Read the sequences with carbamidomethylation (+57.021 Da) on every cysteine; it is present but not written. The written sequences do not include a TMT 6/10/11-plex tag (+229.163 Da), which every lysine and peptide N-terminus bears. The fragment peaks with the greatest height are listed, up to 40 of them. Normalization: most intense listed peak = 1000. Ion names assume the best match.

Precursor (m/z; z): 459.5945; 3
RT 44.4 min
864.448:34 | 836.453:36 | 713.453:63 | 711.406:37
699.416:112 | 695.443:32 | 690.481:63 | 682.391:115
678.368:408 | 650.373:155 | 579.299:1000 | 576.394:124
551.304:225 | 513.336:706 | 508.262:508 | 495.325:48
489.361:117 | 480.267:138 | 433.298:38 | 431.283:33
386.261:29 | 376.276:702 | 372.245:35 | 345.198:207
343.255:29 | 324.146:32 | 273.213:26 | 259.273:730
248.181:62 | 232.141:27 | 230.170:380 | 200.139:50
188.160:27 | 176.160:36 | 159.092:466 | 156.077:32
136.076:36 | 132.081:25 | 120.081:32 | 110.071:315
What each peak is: {"imm. H": 110.071, "imm. Y": 136.076, "imm. W": 159.092, "whole tag": 230.170, "internal WH": 324.146, "b1": 345.198, "y1": 376.276, "a2": 480.267, "y2-H2O": 495.325, "b2": 508.262, "y2": 513.336, "a3": 551.304, "b3": 579.299, "a4": 650.373, "b4": 678.368, "y3-NH3": 682.391, "y3": 699.416, "a5": 836.453, "b5": 864.448}
Putative peptide: DYAVWHK [99%]
Chemical formula: C60[13C]8H99N13[15N]2O15 | Theoretical neutral mass: 1375.7654 Da | Error: -2.7 ppm | Intensity explained: 77% | Protein's organism: Bacillus subtilis | Neutral mass: 1375.762 Da

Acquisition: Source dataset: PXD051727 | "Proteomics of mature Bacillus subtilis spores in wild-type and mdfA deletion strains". The sample under study is from Bacillus subtilis PY79. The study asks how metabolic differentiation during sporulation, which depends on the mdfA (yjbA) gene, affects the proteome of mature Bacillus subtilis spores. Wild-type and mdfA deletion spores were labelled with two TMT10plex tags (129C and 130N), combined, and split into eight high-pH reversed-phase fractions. Recorded for this sample: strain: PY79; material: mature spores; extract: high pH reversed-phase peptide fraction; fraction: 5. Digestion: trypsin. The peptides were measured on Orbitrap Fusion.